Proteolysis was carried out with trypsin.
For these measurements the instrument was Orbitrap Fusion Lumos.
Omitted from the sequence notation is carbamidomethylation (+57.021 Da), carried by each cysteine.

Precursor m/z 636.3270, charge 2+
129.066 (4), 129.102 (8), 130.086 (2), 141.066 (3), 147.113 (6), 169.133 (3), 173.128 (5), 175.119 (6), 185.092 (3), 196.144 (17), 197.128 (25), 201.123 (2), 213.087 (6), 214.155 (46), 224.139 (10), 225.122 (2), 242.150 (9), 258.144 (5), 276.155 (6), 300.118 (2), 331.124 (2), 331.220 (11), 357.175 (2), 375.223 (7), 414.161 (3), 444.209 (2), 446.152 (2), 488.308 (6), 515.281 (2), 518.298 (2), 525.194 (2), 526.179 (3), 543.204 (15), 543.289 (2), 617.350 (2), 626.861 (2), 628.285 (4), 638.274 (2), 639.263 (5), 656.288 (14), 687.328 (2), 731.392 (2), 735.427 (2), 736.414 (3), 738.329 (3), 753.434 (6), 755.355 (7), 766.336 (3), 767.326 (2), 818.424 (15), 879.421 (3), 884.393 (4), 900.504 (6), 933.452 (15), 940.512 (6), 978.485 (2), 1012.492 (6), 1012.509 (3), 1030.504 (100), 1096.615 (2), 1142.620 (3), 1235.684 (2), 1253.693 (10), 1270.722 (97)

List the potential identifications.
QLPDSNEIVEK
Probability correct: 99%

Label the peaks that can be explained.
129.102 is y(1)-H2O, 130.086 is y(1)-NH3, 147.113 is y(1), 185.092 is internal PD-CO, 213.087 is internal PD, 214.155 is a(2), 224.139 is b(2)-H2O, 225.122 is b(2)-NH3, 242.150 is b(2), 258.144 is y(2)-H2O, 276.155 is y(2), 300.118 is internal PDS, 331.124 is internal SNE, 357.175 is internal NEI, 375.223 is y(3), 414.161 is internal PDSN, 444.209 is internal SNEI, 446.152 is internal DSNE, 488.308 is y(4), 543.204 is internal PDSNE, 617.350 is y(5), 638.274 is b(6)-NH3, 656.288 is internal PDSNEI, 731.392 is y(6), 766.336 is b(7)-H2O, 767.326 is b(7)-NH3, 818.424 is y(7), 879.421 is b(8)-H2O, 933.452 is y(8), 978.485 is b(9)-H2O, 1012.492 is y(9)-H2O, 1030.504 is y(9)

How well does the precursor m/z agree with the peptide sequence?
The calculated value is m/z 636.3275, and the resulting error is -0.8 ppm.

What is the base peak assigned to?
The peak at m/z 1030.504 comes from y(9), that is, the last 9 residues (PDSNEIVEK), charge 1+.

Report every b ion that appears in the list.
b2.